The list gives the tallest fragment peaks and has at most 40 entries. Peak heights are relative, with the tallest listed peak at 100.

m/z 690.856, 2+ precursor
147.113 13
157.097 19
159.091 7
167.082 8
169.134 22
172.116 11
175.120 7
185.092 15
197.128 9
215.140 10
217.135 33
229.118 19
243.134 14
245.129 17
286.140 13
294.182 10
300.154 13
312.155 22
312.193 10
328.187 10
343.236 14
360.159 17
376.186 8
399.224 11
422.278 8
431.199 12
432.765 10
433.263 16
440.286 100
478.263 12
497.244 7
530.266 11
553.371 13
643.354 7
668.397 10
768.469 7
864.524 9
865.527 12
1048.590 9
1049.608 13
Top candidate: PFIDTLTDPSFK [0.65]
Observed mass: 1379.697 Da
Fragment matches: y1 = 147.113, y2 = 294.182, y4 = 478.263, b2 = 245.129, a2 = 217.135

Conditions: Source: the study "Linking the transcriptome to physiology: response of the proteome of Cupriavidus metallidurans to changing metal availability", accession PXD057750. Organism of origin: Cupriavidus metallidurans CH34. Recorded for this sample: medium: Tris-buffered mineral salt medium with sodium gluconate. The protease used was trypsin. Run on Orbitrap Exploris 480, fragmented with HCD.